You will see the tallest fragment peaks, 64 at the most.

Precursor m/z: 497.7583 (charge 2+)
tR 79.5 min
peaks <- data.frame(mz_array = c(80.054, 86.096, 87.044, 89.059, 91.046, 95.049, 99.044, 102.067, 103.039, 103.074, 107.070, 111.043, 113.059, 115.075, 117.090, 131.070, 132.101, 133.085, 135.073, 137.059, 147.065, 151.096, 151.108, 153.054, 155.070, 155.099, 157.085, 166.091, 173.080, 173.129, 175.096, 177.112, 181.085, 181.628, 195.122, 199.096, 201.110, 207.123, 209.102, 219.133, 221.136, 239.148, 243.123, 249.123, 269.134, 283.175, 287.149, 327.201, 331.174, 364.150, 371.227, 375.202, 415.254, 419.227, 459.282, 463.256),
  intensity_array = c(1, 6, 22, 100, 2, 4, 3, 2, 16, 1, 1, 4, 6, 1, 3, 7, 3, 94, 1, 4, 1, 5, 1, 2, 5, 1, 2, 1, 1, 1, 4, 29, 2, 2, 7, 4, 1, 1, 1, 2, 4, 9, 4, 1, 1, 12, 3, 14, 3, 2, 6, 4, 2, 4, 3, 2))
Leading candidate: TFDLADLSI 90%
PTMs: none | Elemental formula: C45H71N9O16 | Intensity explained: 3% | Backbone bonds with an ion: 4 of 8 | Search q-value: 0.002 | Measured neutral mass: 993.502 Da
Explained peaks: immonium L/I at 86.096 | y1 at 132.101 | b3 at 364.150 | y2 at 219.133 | b2 at 249.123

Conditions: The biological source of the sample is Arabidopsis thaliana. The sample: material: seedlings; time: 1 week old; genotype: wild type; treatment: GFP-Trap pull-down; extract: GFP-Trap immunoprecipitate, on-bead digest. The enzyme used for digestion was trypsin. Peptides were fragmented with HCD and the spectra were recorded on Orbitrap Eclipse.